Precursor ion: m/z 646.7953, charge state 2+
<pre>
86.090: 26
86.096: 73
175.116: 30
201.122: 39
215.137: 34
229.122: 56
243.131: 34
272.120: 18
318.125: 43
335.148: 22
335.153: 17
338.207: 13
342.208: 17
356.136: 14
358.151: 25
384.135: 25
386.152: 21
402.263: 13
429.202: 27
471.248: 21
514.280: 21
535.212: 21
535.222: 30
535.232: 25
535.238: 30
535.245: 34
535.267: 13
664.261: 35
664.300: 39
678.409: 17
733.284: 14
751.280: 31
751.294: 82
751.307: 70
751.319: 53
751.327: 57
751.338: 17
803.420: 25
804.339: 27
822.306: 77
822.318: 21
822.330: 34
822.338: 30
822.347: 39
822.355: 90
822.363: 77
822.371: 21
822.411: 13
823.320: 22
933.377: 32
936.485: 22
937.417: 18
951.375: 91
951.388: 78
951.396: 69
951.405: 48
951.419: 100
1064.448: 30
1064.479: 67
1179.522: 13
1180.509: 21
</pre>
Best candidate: LDIEASEAEC[Carbamidomethyl]R
Match probability: 99%
Also possible: none close
Mods: carbamidomethylation on C10; Chemical formula: C51H85N15O22S; Precursor mass error: +3.6 ppm; Share of listed intensity explained: 32%; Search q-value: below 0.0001; Protein match: Microtubule-actin cross-linking factor 1, isoforms 1/2/3/4/5 (MACF1, Q9UPN3); Location: 5179-5189; Organism: Homo sapiens; Neutral mass: 1291.576 Da
Marked peaks: 951.388 = y8+, 86.096 = immonium L/I, 751.307 = y6+, 1064.479 = y9+, 229.122 = b2+, 318.125 = y2-NH3+, 201.122 = a2+, 664.261 = y5+, 933.377 = y8-H2O+, 822.338 = y7+, 175.116 = y1+, 429.202 = DIEA internal, 804.339 = y7-H2O+, 535.232 = y4+, 335.148 = y2+, 471.248 = b4+, 342.208 = b3+, 733.284 = y6-H2O+

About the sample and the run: Sample organism: Homo sapiens. Sample conditions: material: induced pluripotent stem cells; strain: 32R1-P32. enzyme=trypsin. The instrument was TripleTOF 5600.